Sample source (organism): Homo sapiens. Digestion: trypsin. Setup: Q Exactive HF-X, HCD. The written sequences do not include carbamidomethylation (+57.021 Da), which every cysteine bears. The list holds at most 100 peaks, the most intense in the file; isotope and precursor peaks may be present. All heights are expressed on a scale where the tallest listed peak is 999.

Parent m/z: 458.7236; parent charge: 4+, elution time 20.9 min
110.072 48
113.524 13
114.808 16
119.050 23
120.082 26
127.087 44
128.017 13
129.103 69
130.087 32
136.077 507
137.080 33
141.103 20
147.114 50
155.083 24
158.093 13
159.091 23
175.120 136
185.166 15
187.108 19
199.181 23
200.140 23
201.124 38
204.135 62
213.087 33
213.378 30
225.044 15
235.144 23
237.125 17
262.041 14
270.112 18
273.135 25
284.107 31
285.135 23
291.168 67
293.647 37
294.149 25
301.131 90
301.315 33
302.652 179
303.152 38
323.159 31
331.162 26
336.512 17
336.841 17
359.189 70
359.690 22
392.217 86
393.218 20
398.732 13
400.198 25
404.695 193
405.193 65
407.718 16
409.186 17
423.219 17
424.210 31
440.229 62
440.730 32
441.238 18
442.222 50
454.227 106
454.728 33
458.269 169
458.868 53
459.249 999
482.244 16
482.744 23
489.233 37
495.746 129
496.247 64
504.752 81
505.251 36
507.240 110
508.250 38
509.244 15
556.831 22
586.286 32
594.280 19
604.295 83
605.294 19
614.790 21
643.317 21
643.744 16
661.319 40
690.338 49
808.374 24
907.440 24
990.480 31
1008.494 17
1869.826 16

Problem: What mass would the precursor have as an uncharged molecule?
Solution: 1830.865 Da, from (m/z − 1.00728) × 4.

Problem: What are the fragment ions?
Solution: 110.07 is imm H | 127.09 is int(GP-CO) | 129.10 is y1-H2O+ | 130.09 is y1-NH3+ | 136.08 is imm Y | 137.08 is imm Y iso1 | 147.11 is y1+ | 155.08 is int(GP) | 187.11 is y2-NH3+ | 201.12 is int(VT) | 204.14 is y2+ | 213.09 is int(PD) | 270.11 is int(GPD) | 273.14 is a2+ | 291.17 is y3+ | 293.65 is y6-H2O++ | 294.15 is y6-H2O++ iso1 | 301.13 is b2+ | 302.65 is y6++ | 303.15 is y6++ iso1 | 331.16 is y7++ | 336.84 is b9+++ | 392.22 is y4+ | 393.22 is y4+ iso1 | 400.20 is b3+ | 404.70 is b7++ | 405.19 is b7++ iso1 | 409.19 is int(GHVD) | 454.23 is b8++ | 454.73 is b8++ iso1 | 489.23 is y5-H2O+ | 495.75 is b9-H2O++ | 496.25 is b9-H2O++ iso1 | 504.75 is b9++ | 505.25 is b9++ iso1 | 507.24 is y5+ | 586.29 is b10++ | 594.28 is b5+ | 604.30 is y6+ | 605.29 is y6+ iso1 | 614.79 is b11++ | 643.32 is y7-H2O+ | 661.32 is y7+ | 808.37 is b7+ | 907.44 is b8+ | 990.48 is b9-H2O+ | 1008.49 is b9+

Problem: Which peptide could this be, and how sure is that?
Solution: YHVGHVDVTYGPDTSGK
Reliability: 99%

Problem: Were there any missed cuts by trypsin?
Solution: Zero missed sites.

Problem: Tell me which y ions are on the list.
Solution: y1, y2, y3, y4, y5, y6 and y7.